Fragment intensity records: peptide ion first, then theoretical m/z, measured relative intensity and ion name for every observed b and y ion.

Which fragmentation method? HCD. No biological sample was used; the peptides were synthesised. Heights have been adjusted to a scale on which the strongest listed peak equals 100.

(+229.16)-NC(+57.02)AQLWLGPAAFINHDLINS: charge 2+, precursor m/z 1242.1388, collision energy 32
344.213 [22.0] [b1];
504.244 [19.0] [b2];
575.281 [18.0] [b3];
698.347 [31.0] [y6];
703.339 [70.0] [b4];
812.390 [20.0] [y7];
816.424 [91.0] [b5];
1002.503 [87.0] [b6];
1019.512 [100.0] [b16++];
1076.054 [56.0] [b17++];
1115.587 [77.0] [b7];
1132.596 [23.0] [b18++];
1172.608 [43.0] [b8];
1189.617 [17.0] [b19++]

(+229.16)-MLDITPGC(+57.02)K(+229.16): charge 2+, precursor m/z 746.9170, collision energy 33
345.694 [1.0] [y4++];
361.211 [43.0] [b1];
376.276 [17.0] [y1];
474.295 [21.0] [b2];
536.306 [5.0] [y2];
589.322 [90.0] [b3];
593.328 [6.0] [y3];
690.381 [100.0] [y4];
702.406 [29.0] [b4];
791.428 [32.0] [y5];
803.453 [40.0] [b5];
904.512 [26.0] [y6];
957.528 [1.0] [b7];
1019.539 [11.0] [y7];
1117.558 [1.0] [b8];
1132.623 [9.0] [y8]

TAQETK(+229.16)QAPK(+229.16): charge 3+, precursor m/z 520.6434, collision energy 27
173.092 [6.0] [b2];
237.168 [7.0] [y2++];
301.151 [6.0] [b3];
376.276 [4.0] [y1];
430.193 [5.0] [b4];
444.753 [8.0] [b6++];
473.328 [100.0] [y2];
508.782 [11.0] [b7++];
515.345 [8.0] [y5++];
544.366 [8.0] [y3];
565.869 [20.0] [y6++];
630.390 [21.0] [y7++];
672.424 [16.0] [y4];
694.419 [13.0] [y8++]

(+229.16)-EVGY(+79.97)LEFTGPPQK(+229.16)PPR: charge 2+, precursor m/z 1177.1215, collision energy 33
175.119 [15.0] [y1];
272.172 [7.0] [y2];
359.213 [69.0] [b1];
369.224 [100.0] [y3];
458.281 [65.0] [b2];
515.303 [13.0] [b3];
726.482 [20.0] [y4];
758.332 [27.0] [b4];
871.416 [13.0] [b5];
951.594 [9.0] [y6];
993.013 [16.0] [b13++];
998.019 [17.0] [y15++];
1000.459 [37.0] [b6];
1048.646 [52.0] [y7];
1105.668 [53.0] [y8];
1147.527 [26.0] [b7];
1206.716 [17.0] [y9];
1248.575 [8.0] [b8];
1305.597 [14.0] [b9];
1353.784 [27.0] [y10];
1482.827 [16.0] [y11];
1595.911 [13.0] [y12];
1985.019 [15.0] [b13]

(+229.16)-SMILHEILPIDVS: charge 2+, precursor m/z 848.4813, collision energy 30
205.118 [2.0] [y2];
320.145 [2.0] [y3];
448.243 [2.0] [b2];
470.760 [97.0] [b6++];
527.302 [100.0] [b7++];
530.282 [46.0] [y5];
561.327 [8.0] [b3];
583.844 [79.0] [b8++];
632.370 [16.0] [b9++];
643.366 [9.0] [y6];
674.411 [16.0] [b4];
688.912 [8.0] [b10++];
746.426 [56.0] [b11++];
795.960 [16.0] [b12++];
811.470 [12.0] [b5];
940.512 [23.0] [b6];
1022.552 [1.0] [y9];
1053.596 [32.0] [b7];
1166.681 [46.0] [b8]